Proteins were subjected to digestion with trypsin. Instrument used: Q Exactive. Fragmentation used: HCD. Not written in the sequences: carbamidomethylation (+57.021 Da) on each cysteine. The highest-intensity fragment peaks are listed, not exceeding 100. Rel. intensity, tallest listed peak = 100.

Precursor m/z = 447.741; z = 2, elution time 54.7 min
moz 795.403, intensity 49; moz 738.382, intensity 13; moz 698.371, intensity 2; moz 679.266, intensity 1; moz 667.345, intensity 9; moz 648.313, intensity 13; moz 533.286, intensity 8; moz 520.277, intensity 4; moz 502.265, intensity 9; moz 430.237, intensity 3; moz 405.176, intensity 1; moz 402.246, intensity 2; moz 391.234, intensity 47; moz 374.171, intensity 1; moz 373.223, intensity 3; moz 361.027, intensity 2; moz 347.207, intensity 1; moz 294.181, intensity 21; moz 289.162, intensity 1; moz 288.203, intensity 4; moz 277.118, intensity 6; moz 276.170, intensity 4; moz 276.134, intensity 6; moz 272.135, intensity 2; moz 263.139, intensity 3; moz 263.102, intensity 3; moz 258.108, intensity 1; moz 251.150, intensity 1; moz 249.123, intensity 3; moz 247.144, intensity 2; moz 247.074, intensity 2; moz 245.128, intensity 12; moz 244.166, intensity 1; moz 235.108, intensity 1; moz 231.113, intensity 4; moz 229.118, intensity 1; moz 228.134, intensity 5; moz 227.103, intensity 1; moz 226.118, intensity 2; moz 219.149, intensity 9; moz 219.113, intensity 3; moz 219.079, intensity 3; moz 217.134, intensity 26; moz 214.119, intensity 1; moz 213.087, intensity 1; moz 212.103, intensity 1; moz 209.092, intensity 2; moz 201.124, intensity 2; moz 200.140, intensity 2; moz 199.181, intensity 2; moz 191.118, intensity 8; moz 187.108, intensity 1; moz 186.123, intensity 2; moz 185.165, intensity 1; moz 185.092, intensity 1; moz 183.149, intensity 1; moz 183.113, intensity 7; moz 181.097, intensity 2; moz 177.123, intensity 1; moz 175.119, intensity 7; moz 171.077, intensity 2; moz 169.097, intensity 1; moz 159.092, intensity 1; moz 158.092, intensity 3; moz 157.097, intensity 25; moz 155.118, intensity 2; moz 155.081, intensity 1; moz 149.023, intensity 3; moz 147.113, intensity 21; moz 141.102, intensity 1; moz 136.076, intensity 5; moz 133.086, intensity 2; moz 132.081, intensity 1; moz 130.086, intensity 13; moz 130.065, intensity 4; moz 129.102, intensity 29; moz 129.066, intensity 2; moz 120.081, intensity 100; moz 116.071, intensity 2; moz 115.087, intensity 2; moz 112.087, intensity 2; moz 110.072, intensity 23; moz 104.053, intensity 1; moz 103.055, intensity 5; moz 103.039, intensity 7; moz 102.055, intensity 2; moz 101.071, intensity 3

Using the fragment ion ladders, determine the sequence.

For precursor m/z 447.741 and charge 2+: neutral mass 893.467 Da.

y ions in order from the C-terminus, measured from water plus a proton (19.018):
y1 147.113: +128.095 = K
y2 294.181: +147.068 = F
y3 391.234: +97.053 = P
y4 520.277: +129.043 = E
y5 667.345: +147.068 = F
y6 738.382: +71.037 = A
y7 795.403: +57.021 = G
Step from the last y ion to MH+: 99.07 = V

We read the b series from the N-terminus, starting from a proton (1.007):
b? 157.097: +156.090 = a gap that could be R, or G + V
b? 228.134: +71.037 = A

Sequence matched: VGAFEPFK (theoretical mass 893.465 Da).

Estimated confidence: 99%
Fragment assignments:
m/z 120.081: imm F
m/z 795.403: y7
m/z 391.234: y3
m/z 129.102: a2
m/z 217.134: int(PF-CO)
m/z 157.097: b2
m/z 147.113: y1
m/z 294.181: y2
m/z 130.086: y1-NH3
m/z 738.382: y6
m/z 245.128: int(PF)
m/z 502.265: y4-H2O
m/z 667.345: y5
m/z 191.118: int(AF-CO)
m/z 277.118: int(FE)
m/z 276.134: int(GAF)
m/z 228.134: b3
m/z 520.277: y4
m/z 276.170: y2-H2O
m/z 249.123: int(FE-CO)
m/z 219.113: int(AF)
m/z 101.071: int(GA-CO)
m/z 373.223: y3-H2O
m/z 200.140: a3
m/z 209.092: int(EP-H2O)
m/z 102.055: imm E
m/z 129.066: int(GA)
m/z 374.171: int(FEP)
m/z 405.176: int(GAFE)
m/z 227.103: int(EP)